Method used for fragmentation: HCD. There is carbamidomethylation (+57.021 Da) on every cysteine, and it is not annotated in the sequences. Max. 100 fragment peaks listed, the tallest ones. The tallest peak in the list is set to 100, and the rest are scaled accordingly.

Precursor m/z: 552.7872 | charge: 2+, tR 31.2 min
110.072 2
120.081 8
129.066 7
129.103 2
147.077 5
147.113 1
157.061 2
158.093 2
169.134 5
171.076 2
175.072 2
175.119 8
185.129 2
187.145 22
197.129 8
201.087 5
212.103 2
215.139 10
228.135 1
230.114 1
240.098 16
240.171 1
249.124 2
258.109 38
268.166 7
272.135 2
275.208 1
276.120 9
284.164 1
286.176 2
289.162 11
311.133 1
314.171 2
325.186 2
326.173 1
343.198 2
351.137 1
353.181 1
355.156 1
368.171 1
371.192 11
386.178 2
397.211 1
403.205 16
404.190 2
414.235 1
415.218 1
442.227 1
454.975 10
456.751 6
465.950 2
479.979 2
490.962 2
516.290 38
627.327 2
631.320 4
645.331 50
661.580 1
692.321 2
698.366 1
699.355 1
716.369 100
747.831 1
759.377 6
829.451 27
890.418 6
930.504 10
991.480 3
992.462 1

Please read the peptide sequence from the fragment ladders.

For the precursor at m/z 552.7872 in charge state 2+, the neutral mass is 1103.560 Da.

y series, read from the C-terminus, starting from water plus a proton (19.018):
y1 175.119: +156.101 = R
y? 289.162: +114.043 = perhaps N, or G + G
y? 403.205: +114.043 = N
y? 516.290: +113.085 = L/I
y? 645.331: +129.041 = E
y? 716.369: +71.038 = A
y? 829.451: +113.082 = L/I
y? 930.504: +101.053 = T
Step from the last y ion to MH+: 174.06 = perhaps S + S

The b-ion series, read from the N-terminus, with a start of 1.007 (one proton):
b2 175.072: +174.065 = perhaps S + S
b3 276.120: +101.048 = T

From these steps alone: [174.065]TLAELN[114.043]R. L is written for L/I.

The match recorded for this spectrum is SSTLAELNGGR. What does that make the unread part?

SS accounts for the 174.065 gap (calc. 174.064).
GG accounts for the 114.043 gap (calc. 114.043).
Whole peptide: calculated 1103.557 Da, measured 1103.560.

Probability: 99%
Matched peaks: 175.12: y1+; 289.16: y3+; 403.21: y4+; 516.29: y5+; 645.33: y6+; 716.37: y7+; 829.45: y8+; 930.50: y9+; 175.07: b2+; 276.12: b3+; 158.09: y1-NH3+; 272.14: y3-NH3+; 386.18: y4-NH3+; 627.33: y6-H2O+; 456.75: y9-H2O++; 157.06: b2-H2O+; 258.11: b3-H2O+; 371.19: b4-H2O+; 442.23: b5-H2O+; 147.08: a2+; 185.13: int. LA; 187.15: int. TL-CO; 197.13: int. TL-H2O; 201.09: int. AE; 215.14: int. TL; 228.14: int. LN; 268.17: int. TLA-H2O; 286.18: int. TLA; 314.17: int. LAE; 415.22: int. TLAE